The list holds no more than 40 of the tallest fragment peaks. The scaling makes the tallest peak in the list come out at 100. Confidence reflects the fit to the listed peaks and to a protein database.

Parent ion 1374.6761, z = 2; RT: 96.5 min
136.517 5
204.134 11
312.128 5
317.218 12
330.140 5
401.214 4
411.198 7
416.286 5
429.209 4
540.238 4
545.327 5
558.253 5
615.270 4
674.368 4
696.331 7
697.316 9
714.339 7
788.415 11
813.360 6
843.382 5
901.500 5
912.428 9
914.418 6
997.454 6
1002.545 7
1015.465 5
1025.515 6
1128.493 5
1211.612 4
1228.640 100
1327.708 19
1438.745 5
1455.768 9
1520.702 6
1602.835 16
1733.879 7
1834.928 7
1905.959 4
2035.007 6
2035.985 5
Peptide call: GANSVEGVEATMFQVPETLNEEVLGK
ID confidence: confident, 99%
Formula: C118H190N30O43S
Mass error: +1.9 ppm
Bonds covered: 20 of 25
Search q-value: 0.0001
Protein: NAD(P)H dehydrogenase (quinone) (AXG93_4085s1300, A0A176WHV2)
Observed mass: 2747.338 Da
Stretches of unproven order: G1-S4, P16-E17, G25-K26
Annotated peaks:
1228.640 y11
1327.708 y12
1602.835 y14
317.218 y3
204.134 y2
788.415 y7
1455.768 y13
697.316 b8-NH3
1834.928 y16
1733.879 y15
411.198 b5-H2O
714.339 b8
696.331 b8-H2O
1002.545 y9
2035.007 y18
1520.702 b15
914.418 b10
997.454 b11-H2O
312.128 b4-H2O
545.327 y5
1128.493 b12-H2O
843.382 b9
901.500 y8
330.140 b4
416.286 y4
1438.745 y13-NH3
1015.465 b11
558.253 b6
1211.612 y11-NH3
540.238 b6-H2O
1905.959 y17
429.209 b5
674.368 y6
615.270 b7
401.214 a5

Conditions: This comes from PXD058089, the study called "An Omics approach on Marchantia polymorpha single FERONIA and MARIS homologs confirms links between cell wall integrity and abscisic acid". Source species: Marchantia polymorpha. The sample: run type: fraction series; material: thallus with rhizoids; pooled conditions: Tak-1, Tak-2, Mpfer-1, Mpmri-1; extract: strong cation exchange fractionation; fraction: SCX fraction 5. Proteins were proteolysed with trypsin. Measured on Q Exactive Plus (HCD).